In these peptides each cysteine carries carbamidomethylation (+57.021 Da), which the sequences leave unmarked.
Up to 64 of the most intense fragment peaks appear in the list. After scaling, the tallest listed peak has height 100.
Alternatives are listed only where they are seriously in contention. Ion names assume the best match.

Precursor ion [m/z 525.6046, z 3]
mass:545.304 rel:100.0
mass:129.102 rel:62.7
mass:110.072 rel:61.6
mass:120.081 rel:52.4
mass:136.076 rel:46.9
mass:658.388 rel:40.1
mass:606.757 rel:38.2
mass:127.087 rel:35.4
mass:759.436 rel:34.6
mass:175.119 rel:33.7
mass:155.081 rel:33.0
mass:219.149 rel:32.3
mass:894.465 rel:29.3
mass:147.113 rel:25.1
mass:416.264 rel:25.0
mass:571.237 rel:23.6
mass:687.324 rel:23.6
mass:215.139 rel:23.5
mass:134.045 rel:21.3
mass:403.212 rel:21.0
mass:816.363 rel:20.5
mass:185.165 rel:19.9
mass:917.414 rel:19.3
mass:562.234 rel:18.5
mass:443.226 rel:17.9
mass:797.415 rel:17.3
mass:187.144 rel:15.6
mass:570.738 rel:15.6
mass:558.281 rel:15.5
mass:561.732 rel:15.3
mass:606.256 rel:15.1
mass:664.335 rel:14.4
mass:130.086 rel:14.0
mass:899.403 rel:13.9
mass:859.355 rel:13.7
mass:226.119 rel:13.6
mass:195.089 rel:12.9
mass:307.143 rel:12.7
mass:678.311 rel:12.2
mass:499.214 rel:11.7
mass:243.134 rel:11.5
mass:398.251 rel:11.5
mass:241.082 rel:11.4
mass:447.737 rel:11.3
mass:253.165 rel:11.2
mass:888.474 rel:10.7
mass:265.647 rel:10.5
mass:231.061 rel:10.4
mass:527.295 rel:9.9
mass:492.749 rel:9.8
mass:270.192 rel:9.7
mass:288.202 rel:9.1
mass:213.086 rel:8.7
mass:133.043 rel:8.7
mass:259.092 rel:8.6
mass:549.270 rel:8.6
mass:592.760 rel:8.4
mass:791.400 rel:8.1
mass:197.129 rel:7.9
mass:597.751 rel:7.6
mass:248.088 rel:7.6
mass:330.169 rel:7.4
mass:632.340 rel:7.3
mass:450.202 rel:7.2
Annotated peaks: 175.119 y1, 288.202 y2, 416.264 y3, 545.304 y4, 658.388 y5, 759.436 y6, 888.474 y7, 270.192 b2, 398.251 b3, 558.281 b4, 687.324 b5, 816.363 b6, 917.414 b7, 527.295 y4-18, 253.165 b2-17, 127.087 b2-17^2, 899.403 b7-18, 450.202 b7-18^2, 133.043 C(cam) immonium
Shortlist:
1. LRQCEETIEQLR (confidence 0.99)
PTMs: only the fixed ones; Error: +2.4 ppm; Cleavages seen: 10 of 11; Neutral mass: 1573.792 Da; Stretches of unproven order: L1-R2

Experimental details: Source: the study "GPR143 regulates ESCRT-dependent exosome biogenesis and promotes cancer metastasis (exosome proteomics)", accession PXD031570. The sample under study is from Homo sapiens. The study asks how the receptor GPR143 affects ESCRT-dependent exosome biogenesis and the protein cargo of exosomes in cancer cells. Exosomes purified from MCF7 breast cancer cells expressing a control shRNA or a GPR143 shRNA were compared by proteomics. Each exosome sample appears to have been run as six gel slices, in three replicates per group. Recorded for this sample: strain: MCF7; material: exosomes. Source instrument: Q Exactive.